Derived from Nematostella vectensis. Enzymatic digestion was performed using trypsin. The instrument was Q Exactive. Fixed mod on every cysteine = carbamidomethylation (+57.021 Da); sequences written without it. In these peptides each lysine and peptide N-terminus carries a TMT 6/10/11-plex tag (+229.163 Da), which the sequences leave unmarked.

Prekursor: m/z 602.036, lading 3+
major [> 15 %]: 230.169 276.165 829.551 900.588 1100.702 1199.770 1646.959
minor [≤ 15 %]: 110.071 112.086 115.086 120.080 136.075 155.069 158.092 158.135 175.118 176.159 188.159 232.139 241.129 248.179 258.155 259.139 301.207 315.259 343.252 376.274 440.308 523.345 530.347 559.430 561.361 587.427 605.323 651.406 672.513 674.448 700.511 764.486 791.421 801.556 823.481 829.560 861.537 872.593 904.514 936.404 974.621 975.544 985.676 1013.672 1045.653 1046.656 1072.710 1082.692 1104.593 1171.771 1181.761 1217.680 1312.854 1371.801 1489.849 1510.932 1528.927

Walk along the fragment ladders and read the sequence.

The precursor, m/z 602.036 with charge state 3+, has neutral mass 1803.086 Da.

For the y series, read from the C-terminus and start from water plus a proton (19.018):
y1 175.118: +156.100 = R
y2 276.165: +101.047 = T
y? 605.323: +329.158 = residues not identified by this step
y? 791.421: +186.098 = a gap that fits W, or S + V (order open)
y? 904.514: +113.093 = L/I
y? 975.544: +71.030 = A
y? 1104.593: +129.049 = E
What is left from the last y ion to MH+: 699.50 = a gap that fits K(+229.16) + L/I, after taking off the terminal +229.16 (order open)

The b ions, taken from the N-terminus, build up from a proton (1.007):
b1 587.427: +586.420 = K(+229.16) with the terminal +229.16
b2 700.511: +113.084 = L/I
b3 829.551: +129.040 = E
b4 900.588: +71.037 = A
b5 1013.672: +113.084 = L/I
b6 1100.702: +87.030 = S
b7 1199.770: +99.068 = V
b8 1312.854: +113.084 = L/I
b10 1528.927: +216.073 = a gap that fits D + T, or E + S (order open)
Remaining mass between the last b ion and MH+ - H2O: 257.16 = a gap that fits R + T (order open)

These steps get as far as KLEALSVL<216.073>TR, leaving the gaps open. L stands for leucine or isoleucine, which have the same mass.

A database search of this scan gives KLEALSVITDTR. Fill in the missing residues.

The gap of 216.073 is TD, calculated 216.075.
The peptide's calculated mass is 1803.087 Da.

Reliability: high, 99%
Interpreted peaks: 175.12 = y1, 276.17 = y2, 605.32 = y5, 791.42 = y7, 904.51 = y8, 975.54 = y9, 1104.59 = y10, 587.43 = b1, 700.51 = b2, 829.55 = b3, 900.59 = b4, 1013.67 = b5, 1100.70 = b6, 1199.77 = b7, 1312.85 = b8, 1528.93 = b10, 158.09 = y1-NH3, 258.16 = y2-H2O, 259.14 = y2-NH3, 1082.69 = b6-H2O, 1181.76 = b7-H2O, 559.43 = a1, 672.51 = a2, 801.56 = a3, 872.59 = a4, 985.68 = a5, 1072.71 = a6, 1171.77 = a7, 112.09 = imm. R-NH3, 230.17 = intact tag